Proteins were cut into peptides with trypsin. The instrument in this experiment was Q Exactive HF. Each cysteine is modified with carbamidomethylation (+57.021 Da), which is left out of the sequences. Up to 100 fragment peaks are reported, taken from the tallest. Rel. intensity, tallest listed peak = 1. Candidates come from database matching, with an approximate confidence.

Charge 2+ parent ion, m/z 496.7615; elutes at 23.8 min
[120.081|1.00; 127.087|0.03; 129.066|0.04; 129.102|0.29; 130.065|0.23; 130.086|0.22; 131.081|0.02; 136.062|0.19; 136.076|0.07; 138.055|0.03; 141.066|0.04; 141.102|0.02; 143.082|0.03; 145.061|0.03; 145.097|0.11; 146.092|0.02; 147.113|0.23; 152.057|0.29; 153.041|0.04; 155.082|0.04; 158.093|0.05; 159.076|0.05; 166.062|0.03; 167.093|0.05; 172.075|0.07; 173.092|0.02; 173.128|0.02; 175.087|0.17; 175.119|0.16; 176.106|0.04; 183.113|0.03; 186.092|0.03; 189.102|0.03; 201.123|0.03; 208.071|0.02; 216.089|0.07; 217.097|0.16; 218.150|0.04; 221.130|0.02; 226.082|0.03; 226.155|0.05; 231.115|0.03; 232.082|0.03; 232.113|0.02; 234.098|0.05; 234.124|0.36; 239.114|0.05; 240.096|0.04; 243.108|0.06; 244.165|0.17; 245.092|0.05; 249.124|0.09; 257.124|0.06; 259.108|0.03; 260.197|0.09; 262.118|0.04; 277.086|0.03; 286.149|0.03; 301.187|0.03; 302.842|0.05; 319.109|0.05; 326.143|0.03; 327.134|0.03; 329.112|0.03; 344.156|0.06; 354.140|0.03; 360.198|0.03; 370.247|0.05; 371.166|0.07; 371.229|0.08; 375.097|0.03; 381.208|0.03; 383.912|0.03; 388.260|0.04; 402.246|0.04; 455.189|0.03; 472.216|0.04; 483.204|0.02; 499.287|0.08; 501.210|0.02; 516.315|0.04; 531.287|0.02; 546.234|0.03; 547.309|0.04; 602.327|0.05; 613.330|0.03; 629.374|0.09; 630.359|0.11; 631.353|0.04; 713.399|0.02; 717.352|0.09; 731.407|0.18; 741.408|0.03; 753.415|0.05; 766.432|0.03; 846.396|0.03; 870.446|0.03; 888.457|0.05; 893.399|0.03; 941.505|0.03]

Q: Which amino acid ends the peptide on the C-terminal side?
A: Lysine (K)

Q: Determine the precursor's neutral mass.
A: Result 991.508 Da; calc: (m/z − 1.00728) × 2.

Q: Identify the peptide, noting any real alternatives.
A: NFTNQQLK
Estimated probability: 99%

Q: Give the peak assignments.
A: y1+ +K = 147.113, y2+ +L = 260.197, y3+ +Q = 388.260, y4+ +Q = 516.315, y5+ +N = 630.359, y6+ +T = 731.407, b2+ +NF = 262.118, y1-H2O+ = 129.102, y1-NH3+ = 130.086, y3-H2O+ = 370.247, y3-NH3+ = 371.229, y4-NH3+ = 499.287, y5-NH3+ = 613.330, y6-H2O+ = 713.399, b2-NH3+ = 245.092, a2+ = 234.124, internal TNQ-H2O = 326.143, internal TNQ = 344.156, internal NQQ = 371.166, internal TNQQ = 472.216, imm. F = 120.081
Probably co-isolated: FEDAEVQR [z=2] - y1+ = 175.119, y3+ = 402.246, y4+ = 531.287, y5+ = 602.327, y6+ = 717.352, y7+ = 846.396